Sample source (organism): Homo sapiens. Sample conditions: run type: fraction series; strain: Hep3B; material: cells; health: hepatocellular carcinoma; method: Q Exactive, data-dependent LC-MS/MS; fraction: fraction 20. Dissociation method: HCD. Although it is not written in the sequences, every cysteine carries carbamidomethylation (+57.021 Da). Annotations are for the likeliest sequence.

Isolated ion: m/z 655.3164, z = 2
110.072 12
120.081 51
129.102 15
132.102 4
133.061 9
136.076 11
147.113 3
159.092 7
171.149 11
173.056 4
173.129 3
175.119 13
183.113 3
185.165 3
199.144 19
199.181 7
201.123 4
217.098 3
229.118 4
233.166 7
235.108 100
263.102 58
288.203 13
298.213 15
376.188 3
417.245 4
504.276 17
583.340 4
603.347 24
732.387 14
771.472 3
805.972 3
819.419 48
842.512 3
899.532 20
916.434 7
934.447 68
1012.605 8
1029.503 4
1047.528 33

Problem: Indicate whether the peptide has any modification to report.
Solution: No.

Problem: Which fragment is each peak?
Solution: [(175.119, "y1"), (288.203, "y2"), (417.245, "y3"), (504.276, "y4"), (603.347, "y5"), (732.387, "y6"), (819.419, "y7"), (934.447, "y8"), (1047.528, "y9"), (263.102, "b2"), (376.188, "b3"), (916.434, "y8-18"), (235.108, "a2"), (201.123, "internal LD-28"), (229.118, "internal LD"), (120.081, "imm(F)")]

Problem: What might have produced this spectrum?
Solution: DFLDSEVSELR
Confidence: 0.99
Also possible: -

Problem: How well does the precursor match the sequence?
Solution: Against the calculated m/z of 655.3172, the error is -1.2 ppm.

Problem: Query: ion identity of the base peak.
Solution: The ion a2 gives the peak at m/z 235.108; it corresponds to the first 2 residues (DF), charge 1+, minus CO.

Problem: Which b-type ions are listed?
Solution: b2 and b3.

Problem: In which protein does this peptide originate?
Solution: Condensin complex subunit 3 (NCAPG, Q9BPX3), residues 698 to 708.